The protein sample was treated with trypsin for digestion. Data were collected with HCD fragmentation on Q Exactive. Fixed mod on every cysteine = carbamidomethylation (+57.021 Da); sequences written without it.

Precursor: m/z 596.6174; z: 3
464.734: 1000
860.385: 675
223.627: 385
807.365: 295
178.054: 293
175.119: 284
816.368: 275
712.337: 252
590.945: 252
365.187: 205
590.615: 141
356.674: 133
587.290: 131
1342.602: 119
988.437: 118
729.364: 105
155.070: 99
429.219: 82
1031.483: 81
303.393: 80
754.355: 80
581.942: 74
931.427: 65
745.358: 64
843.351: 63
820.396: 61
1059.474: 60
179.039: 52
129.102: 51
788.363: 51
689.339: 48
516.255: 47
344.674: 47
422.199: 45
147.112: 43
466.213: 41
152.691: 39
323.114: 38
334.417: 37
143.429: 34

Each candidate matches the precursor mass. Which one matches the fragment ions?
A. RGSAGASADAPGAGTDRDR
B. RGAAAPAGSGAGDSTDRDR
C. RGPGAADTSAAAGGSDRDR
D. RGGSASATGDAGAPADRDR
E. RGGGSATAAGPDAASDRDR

(D)

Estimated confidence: 99%
Peak labels: 175.119 [y1+], 223.627 [y3++], 344.674 [b8++], 356.674 [y6-NH3++], 365.187 [y6++], 429.219 [b5+], 464.734 [y9++], 466.213 [b11++], 516.255 [b6+], 587.290 [b7+], 590.615 [precursor-H2O+++], 590.945 [precursor-NH3+++], 712.337 [y6-NH3+], 729.364 [y6+], 745.358 [b9+], 807.365 [b18++], 816.368 [y18++], 843.351 [b10-NH3+], 860.385 [b10+], 931.427 [b11+], 988.437 [b12+], 1031.483 [a13+], 1059.474 [b13+], 1342.602 [b16+]